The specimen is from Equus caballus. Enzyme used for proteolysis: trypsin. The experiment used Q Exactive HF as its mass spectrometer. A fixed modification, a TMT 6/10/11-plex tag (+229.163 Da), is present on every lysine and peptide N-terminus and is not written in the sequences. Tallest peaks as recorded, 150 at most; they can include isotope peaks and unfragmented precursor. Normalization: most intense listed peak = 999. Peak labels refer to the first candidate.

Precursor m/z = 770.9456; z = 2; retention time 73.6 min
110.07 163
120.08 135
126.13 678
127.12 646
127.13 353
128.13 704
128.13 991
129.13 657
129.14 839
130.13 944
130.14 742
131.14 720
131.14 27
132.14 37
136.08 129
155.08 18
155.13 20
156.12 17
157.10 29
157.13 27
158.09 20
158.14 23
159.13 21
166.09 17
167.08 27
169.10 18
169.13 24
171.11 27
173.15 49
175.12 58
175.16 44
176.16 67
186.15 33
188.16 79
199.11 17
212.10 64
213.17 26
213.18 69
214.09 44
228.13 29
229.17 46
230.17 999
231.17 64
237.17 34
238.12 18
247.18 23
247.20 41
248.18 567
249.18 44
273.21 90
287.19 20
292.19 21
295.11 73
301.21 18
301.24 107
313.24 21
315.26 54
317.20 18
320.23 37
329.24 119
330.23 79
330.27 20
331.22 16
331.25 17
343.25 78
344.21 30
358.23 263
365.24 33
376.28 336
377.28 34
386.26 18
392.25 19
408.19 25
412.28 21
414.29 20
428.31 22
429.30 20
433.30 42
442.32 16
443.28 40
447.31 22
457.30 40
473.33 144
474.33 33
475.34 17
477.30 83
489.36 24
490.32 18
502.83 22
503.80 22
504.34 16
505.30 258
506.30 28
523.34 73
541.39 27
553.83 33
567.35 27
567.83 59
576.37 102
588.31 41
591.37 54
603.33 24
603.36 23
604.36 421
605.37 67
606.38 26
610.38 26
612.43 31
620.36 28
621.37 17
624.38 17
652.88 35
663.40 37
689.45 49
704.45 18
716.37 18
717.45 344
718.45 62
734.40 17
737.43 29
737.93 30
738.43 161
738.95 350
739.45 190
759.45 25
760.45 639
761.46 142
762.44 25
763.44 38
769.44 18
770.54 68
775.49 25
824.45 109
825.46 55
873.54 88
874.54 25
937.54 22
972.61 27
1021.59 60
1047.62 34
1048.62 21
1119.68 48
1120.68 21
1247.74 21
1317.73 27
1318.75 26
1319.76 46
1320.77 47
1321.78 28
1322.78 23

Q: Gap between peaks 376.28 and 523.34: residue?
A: Here the gap is 147.06, a match for phenylalanine (F) with its residue mass of 147.07.

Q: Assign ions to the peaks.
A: 376.28 is y1+ +K, 523.34 is y2+ +F, 824.45 is y5+ +PGM(+15.99), 937.54 is y6+ +I, 358.23 is b1+ +Q, 505.30 is b2+ +F, 604.36 is b3+ +V, 717.45 is b4+ +I, 606.38 is y3-CH4SO+, 663.40 is y4-CH4SO+, 760.45 is y5-CH4SO+, 873.54 is y6-CH4SO+, 972.61 is y7-CH4SO+, 1119.68 is y8-CH4SO+, 330.23 is a1+, 477.30 is a2+, 576.37 is a3+, 689.45 is a4+, 738.95 is p-CH4SO++, 762.44 is p-NH3++, 120.08 is F immonium, 230.17 is tag ion, 126.13 is tag reporter, 127.12 is tag reporter, 127.13 is tag reporter, 128.13 is tag reporter, 128.13 is tag reporter, 129.13 is tag reporter, 129.14 is tag reporter, 130.13 is tag reporter, 130.14 is tag reporter, 131.14 is tag reporter, 131.14 is tag reporter, 132.14 is tag reporter isotope, 231.17 is tag ion isotope, 377.28 is y1+ isotope, 506.30 is b2+ isotope, 605.37 is b3+ isotope, 718.45 is b4+ isotope, 739.45 is p-CH4SO++ isotope, 761.46 is y5-CH4SO+ isotope, 825.46 is y5+ isotope, 874.54 is y6-CH4SO+ isotope, 1120.68 is y8-CH4SO+ isotope

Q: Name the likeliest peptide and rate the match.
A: QFVIPGM(+15.99)FK
Reliability: 0.99

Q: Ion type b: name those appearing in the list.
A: b1, b2, b3 and b4.

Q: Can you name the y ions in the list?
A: y1, y2, y5 and y6.

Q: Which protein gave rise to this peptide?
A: Cytoplasmic aconitate hydratase (ACO1, A0A9L0STE1), residues 719 to 727.

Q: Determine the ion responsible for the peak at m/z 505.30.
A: The signal at m/z 505.30 corresponds to b2+, namely the first 2 residues (QF), charge 1+.